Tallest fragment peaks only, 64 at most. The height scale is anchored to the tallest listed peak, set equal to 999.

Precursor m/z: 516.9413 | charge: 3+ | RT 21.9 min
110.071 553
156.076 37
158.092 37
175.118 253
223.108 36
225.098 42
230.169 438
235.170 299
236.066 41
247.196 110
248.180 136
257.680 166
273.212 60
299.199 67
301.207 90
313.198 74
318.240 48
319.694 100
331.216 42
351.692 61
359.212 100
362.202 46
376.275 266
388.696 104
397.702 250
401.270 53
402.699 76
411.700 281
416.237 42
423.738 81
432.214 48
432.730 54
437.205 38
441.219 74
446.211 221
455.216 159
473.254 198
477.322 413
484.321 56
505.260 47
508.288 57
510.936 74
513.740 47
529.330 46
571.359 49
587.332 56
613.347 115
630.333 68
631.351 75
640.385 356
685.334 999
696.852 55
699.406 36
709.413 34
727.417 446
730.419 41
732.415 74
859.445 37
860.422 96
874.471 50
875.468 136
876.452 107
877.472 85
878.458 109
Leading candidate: (tmt)-EGGPDHSYTK(tmt)
Confidence: near certain
Competing matches: nothing close
PTMs: a TMT 6/10/11-plex tag on the N-terminus and a TMT 6/10/11-plex tag on K10; Monoisotopic mass: 1547.7986 Da; Precursor error: +2.3 ppm; Neutral mass: 1547.802 Da; Order not fixed by the main ion series: P4-D5
Explained peaks: imm H 110.071, int(HS) 225.098, tag ion 230.169, a_1 331.216, b_1 359.212, y_1 376.275, b_6-H2O++ 402.699, b_6++ 411.700, b_2 416.237, y_5-H2O++ 423.738, b_7-H2O++ 446.211, b_7++ 455.216, b_3 473.254, y_2 477.322, p-H2O+++ 510.936, y_3 640.385, b_5 685.334, y_4-H2O 709.413, y_4 727.417

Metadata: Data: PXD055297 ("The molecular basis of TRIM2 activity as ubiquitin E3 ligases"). Species in the dataset: Homo sapiens and Mus musculus. Recorded for this sample: method: TMT isobaric labelling, high pH reversed-phase fractionation, nanoLC-MS/MS DDA; fraction: fraction 7. Cleaved with trypsin. The spectra were recorded with HCD fragmentation.